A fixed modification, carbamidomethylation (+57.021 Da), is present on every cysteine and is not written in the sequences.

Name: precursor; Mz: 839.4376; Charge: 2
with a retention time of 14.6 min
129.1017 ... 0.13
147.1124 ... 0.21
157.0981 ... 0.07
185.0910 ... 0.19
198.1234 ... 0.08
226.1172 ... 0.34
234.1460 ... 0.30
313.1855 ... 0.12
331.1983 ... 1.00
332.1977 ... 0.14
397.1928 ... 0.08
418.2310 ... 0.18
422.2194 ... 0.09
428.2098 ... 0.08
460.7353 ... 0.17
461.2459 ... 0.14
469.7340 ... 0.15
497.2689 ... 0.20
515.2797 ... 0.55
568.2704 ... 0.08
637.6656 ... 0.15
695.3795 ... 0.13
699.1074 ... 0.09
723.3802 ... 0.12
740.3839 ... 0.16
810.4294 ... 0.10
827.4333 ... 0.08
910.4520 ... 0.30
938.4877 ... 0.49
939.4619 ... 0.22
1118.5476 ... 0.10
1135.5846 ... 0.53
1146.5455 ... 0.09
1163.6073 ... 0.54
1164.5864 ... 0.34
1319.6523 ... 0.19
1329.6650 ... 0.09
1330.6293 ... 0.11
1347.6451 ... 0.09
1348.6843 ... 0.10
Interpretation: RGAHTTVSQPQPSPSK, 99%
Formula: C70H116N24O24
Monoisotopic mass: 1676.8594 Da
Intensity explained: 66%
Backbone bonds with an ion: 9 of 15
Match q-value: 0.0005
From protein: NCK-interacting protein with SH3 domain (Nckipsd, Q9ESJ4)
Position in protein: 242-257
Species: Mus musculus
Precursor neutral mass: 1676.861 Da
Stretches of unproven order: R1-H4, T5-V7, P10-Q11
What each peak is:
- y(1), 147.1124
- y(2), 234.1460
- y(3), 331.1983
- y(4), 418.2310
- y(5), 515.2797
- y(7), 740.3839
- b(4), 422.2194
- b(7), 723.3802
- b(8), 810.4294
- b(9), 938.4877
- b(11), 1163.6073
- y(1)-18, 129.1017
- y(3)-18, 313.1855
- y(5)-18, 497.2689
- y(9)-17(2+), 469.7340
- b(9)-18(2+), 460.7353
- b(11)-17, 1146.5455
- b(13)-18, 1329.6650
- b(13)-17, 1330.6293
- internal-PS-28, 157.0981
- internal-PS, 185.0910
- internal-QP-28, 198.1234
- internal-QP, 226.1172

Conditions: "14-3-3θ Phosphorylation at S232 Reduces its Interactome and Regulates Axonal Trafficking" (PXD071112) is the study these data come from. Sampled organism(s): Mus musculus. Recorded for this sample: material: cerebral cortex; genotype: 14-3-3θ S232A knock-in; sex: male; time: 3 months of age; extract: anti-14-3-3θ immunoprecipitation. Proteins were subjected to digestion with trypsin. The fragmentation method was HCD, and the measurements were made on LTQ Orbitrap Velos.